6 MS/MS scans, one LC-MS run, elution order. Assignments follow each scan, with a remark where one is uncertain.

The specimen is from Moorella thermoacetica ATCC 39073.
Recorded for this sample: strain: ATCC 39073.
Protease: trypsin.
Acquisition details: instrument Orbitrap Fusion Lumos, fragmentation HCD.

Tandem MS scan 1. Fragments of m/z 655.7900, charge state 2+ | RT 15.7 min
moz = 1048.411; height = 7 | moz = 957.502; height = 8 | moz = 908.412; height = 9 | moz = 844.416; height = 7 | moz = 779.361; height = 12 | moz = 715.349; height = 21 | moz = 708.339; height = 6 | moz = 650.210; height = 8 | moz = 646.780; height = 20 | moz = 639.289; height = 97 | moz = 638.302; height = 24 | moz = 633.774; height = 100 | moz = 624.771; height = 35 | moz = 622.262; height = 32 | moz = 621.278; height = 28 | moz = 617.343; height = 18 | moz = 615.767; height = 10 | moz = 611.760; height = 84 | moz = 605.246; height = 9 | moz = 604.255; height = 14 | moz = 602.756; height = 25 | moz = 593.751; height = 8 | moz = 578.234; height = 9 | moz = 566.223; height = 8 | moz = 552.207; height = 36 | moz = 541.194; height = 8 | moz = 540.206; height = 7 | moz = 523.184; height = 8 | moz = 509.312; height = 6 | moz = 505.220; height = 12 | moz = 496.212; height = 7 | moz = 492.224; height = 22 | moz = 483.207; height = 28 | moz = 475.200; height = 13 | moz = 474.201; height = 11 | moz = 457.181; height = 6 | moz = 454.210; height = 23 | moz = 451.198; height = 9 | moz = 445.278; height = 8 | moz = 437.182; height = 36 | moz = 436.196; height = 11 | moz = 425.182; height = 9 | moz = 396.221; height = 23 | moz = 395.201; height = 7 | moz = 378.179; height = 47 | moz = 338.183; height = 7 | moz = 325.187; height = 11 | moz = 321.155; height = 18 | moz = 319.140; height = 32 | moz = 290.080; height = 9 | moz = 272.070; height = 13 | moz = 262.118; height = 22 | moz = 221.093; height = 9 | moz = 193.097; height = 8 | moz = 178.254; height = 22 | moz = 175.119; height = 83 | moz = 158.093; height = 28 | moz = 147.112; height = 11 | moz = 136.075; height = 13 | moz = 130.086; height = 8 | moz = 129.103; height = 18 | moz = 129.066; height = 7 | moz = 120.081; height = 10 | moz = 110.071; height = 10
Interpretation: EC(cam)LEAM(ox)SQQAK (confidence 0.90)
Interpreted peaks: 147.112 (y1+), 708.339 (y6+), 908.412 (y8+), 290.080 (b2+), 129.103 (y1-H2O+), 130.086 (y1-NH3+), 844.416 (y8-CH4SO+), 957.502 (y9-CH4SO+), 272.070 (b2-H2O+), 646.780 (prec-H2O++)

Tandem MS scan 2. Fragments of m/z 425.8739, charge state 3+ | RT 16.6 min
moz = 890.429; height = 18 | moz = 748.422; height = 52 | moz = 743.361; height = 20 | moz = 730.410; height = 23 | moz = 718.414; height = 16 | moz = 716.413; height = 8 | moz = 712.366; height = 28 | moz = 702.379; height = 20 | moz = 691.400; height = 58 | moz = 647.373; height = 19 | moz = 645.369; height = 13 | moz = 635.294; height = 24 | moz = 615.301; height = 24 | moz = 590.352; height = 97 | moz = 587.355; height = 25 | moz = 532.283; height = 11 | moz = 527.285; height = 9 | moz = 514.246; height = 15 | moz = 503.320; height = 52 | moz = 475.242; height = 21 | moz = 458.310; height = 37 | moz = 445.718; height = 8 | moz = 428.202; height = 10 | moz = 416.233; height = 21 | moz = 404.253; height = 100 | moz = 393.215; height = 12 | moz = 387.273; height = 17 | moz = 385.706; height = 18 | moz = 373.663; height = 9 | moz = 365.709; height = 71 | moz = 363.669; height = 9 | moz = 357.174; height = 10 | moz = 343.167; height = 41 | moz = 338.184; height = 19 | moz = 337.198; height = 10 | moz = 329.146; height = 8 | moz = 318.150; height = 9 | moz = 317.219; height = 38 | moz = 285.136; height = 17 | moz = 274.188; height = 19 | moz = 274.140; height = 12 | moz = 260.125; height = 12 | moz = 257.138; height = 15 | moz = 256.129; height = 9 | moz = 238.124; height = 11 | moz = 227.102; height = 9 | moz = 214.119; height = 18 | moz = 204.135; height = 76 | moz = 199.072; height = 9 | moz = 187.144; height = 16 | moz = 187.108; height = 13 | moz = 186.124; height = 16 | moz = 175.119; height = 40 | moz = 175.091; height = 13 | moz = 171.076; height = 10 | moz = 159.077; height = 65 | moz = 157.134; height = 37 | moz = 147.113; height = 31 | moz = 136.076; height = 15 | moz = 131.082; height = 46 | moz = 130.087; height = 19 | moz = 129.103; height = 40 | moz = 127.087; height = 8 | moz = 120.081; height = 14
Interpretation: AIHFQGM(ox)HYR (confidence 0.90)
Interpreted peaks: 175.119 (y1+), 338.184 (y2+), 475.242 (y3+), 238.124 (y3++), 615.301 (y5-CH4SO+), 743.361 (y6-CH4SO+), 890.429 (y7-CH4SO+), 157.134 (a2+), 120.081 (F immonium), 136.076 (Y immonium)
Probably mixed in: TGTSVSLGK [z=2] - 147.113 (y1+), 159.077 (b2+), 204.135 (y2+), 260.125 (b3+), 317.219 (y3+), 404.253 (y4+), 503.320 (y5+), 590.352 (y6+), 691.400 (y7+), 748.422 (y8+)

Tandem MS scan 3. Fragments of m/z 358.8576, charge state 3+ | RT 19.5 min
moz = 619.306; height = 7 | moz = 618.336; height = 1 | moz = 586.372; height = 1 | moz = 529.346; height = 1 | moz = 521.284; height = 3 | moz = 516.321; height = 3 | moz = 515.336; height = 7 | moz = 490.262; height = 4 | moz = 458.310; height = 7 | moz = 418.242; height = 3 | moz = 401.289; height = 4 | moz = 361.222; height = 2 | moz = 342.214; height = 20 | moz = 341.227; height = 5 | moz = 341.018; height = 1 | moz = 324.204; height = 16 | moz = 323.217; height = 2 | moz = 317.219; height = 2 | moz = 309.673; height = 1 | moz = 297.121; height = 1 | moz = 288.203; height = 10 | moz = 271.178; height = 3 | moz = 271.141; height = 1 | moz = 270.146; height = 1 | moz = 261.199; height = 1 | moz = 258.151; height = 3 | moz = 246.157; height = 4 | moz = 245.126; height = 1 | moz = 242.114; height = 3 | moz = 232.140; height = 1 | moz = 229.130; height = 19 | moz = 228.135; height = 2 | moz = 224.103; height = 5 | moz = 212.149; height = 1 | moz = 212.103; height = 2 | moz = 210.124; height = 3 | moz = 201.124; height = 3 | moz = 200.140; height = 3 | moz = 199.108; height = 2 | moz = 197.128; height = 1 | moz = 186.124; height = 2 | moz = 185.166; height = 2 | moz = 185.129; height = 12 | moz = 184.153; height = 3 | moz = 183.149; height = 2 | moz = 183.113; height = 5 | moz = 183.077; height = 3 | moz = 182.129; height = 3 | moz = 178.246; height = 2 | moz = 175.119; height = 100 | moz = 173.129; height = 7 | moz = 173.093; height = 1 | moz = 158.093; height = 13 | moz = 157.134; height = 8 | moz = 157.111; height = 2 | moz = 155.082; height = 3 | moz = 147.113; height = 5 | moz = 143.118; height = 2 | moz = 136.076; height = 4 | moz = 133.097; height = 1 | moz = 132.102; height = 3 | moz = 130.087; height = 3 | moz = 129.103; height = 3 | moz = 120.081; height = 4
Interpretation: YAALLHDSGK (confidence 0.60); alternatively anything else (confidence 0.40)
Interpreted peaks: 147.113 (y1+), 129.103 (y1-H2O+), 130.087 (y1-NH3+), 186.124 (y2-H2O+), 136.076 (Y immonium)

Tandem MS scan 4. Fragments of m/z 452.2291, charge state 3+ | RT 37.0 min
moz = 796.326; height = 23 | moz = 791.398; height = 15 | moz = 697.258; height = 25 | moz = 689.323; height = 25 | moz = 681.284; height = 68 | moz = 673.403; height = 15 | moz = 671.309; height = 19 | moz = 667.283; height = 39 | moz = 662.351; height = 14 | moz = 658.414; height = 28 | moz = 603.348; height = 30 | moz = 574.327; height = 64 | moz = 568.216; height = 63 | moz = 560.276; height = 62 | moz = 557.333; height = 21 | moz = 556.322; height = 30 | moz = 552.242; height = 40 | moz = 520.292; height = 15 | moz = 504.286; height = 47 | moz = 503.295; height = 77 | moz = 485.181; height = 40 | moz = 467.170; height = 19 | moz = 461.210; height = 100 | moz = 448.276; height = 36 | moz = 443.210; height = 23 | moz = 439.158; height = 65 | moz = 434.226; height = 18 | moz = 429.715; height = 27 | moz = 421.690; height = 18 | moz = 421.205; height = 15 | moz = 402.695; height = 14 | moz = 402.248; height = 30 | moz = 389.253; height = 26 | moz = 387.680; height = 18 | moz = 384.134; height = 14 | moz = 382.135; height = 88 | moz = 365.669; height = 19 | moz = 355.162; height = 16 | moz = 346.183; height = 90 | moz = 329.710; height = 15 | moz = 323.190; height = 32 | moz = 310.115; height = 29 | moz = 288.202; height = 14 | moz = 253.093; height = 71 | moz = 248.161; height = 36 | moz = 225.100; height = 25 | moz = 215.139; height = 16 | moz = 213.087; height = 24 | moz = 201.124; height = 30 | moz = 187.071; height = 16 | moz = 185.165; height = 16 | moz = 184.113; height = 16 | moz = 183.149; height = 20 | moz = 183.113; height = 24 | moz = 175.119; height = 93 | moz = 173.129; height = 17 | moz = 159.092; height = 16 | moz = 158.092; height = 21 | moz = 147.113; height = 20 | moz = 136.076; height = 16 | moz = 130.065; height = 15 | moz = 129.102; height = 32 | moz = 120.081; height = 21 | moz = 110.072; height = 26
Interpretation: DHMTPDPITVTK (confidence 0.99)
Interpreted peaks: 147.113 (y1+), 248.161 (y2+), 448.276 (y4+), 658.414 (y6+), 329.710 (y6++), 253.093 (b2+), 384.134 (b3+), 485.181 (b4+), 697.258 (b6+), 129.102 (y1-H2O+), 467.170 (b4-H2O+), 225.100 (a2+), 110.072 (H immonium)
Probably mixed in: DGHEIEVATNLR [z=3] - 175.119 (y1+), 288.202 (y2+), 310.115 (b3+), 402.248 (y3+), 439.158 (b4+), 503.295 (y4+), 552.242 (b5+), 574.327 (y5+), 673.403 (y6+), 681.284 (b6+)

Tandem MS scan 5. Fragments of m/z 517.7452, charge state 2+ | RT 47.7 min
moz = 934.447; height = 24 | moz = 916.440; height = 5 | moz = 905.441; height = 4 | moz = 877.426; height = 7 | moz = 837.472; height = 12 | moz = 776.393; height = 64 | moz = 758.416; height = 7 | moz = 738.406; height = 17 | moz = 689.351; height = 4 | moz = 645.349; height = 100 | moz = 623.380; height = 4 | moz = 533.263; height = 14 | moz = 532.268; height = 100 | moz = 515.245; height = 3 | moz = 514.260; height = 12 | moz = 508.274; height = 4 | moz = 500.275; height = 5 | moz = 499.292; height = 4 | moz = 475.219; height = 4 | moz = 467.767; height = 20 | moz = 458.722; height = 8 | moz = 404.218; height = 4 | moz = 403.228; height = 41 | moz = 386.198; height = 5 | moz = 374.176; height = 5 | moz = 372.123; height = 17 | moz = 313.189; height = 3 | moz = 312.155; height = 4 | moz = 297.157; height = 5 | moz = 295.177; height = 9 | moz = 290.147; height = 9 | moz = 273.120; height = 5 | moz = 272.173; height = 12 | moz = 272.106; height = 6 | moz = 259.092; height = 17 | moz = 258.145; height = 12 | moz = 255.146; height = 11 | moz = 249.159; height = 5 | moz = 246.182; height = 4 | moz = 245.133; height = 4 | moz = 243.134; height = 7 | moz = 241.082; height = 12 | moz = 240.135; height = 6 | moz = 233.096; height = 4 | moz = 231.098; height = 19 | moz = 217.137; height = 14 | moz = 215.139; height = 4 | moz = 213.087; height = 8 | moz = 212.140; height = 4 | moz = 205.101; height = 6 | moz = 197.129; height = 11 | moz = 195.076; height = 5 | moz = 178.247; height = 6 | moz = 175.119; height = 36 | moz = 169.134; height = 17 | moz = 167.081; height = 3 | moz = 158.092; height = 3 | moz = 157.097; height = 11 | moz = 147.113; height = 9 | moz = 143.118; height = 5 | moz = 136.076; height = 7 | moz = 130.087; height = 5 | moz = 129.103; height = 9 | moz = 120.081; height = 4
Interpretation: EEMLELDR (confidence 0.99)
Interpreted peaks: 175.119 (y1+), 290.147 (y2+), 403.228 (y3+), 532.268 (y4+), 645.349 (y5+), 776.393 (y6+), 905.441 (y7+), 259.092 (b2+), 158.092 (y1-NH3+), 273.120 (y2-NH3+), 386.198 (y3-NH3+), 514.260 (y4-H2O+), 515.245 (y4-NH3+), 241.082 (b2-H2O+), 372.123 (b3-H2O+), 231.098 (a2+), 215.139 (int LE-CO), 217.137 (int ML-CO), 243.134 (int LE), 245.133 (int ML), 374.176 (int EML)

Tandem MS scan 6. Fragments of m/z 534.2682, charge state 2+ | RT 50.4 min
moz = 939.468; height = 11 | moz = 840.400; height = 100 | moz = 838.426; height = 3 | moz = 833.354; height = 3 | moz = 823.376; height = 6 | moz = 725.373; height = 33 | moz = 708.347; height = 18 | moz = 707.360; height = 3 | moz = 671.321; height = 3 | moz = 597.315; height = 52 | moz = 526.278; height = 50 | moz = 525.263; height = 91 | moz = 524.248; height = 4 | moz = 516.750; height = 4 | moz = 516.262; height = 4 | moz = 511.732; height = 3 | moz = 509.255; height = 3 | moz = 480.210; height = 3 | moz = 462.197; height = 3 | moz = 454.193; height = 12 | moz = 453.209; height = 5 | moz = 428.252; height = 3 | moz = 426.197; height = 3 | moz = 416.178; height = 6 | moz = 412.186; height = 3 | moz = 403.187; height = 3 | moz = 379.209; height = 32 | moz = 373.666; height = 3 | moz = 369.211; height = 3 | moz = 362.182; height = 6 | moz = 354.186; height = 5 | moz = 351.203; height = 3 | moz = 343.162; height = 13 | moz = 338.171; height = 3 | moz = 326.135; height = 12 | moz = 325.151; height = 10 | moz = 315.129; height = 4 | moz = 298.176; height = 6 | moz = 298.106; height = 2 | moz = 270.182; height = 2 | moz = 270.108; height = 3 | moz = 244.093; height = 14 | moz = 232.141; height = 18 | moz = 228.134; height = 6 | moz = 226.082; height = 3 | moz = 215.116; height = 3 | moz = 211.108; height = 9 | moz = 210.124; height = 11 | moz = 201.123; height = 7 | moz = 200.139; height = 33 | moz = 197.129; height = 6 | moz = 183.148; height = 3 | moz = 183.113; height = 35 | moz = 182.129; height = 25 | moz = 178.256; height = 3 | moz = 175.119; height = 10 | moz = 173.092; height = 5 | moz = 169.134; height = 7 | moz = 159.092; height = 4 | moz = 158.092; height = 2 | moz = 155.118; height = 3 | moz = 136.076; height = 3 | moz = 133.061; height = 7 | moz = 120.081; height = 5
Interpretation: QVDQAFFGR (confidence 0.99)
Interpreted peaks: 175.119 (y1+), 232.141 (y2+), 379.209 (y3+), 526.278 (y4+), 597.315 (y5+), 725.373 (y6+), 840.400 (y7+), 939.468 (y8+), 228.134 (b2+), 343.162 (b3+), 158.092 (y1-NH3+), 215.116 (y2-NH3+), 362.182 (y3-NH3+), 509.255 (y4-NH3+), 708.347 (y6-NH3+), 823.376 (y7-NH3+), 412.186 (y7-NH3++), 210.124 (b2-H2O+), 211.108 (b2-NH3+), 325.151 (b3-H2O+), 326.135 (b3-NH3+), 453.209 (b4-H2O+), 454.193 (b4-NH3+), 524.248 (b5-H2O+), 671.321 (b6-H2O+), 200.139 (a2+), 525.263 (prec-H2O++), 244.093 (int DQ), 315.129 (int DQA), 462.197 (int DQAF), 120.081 (F immonium)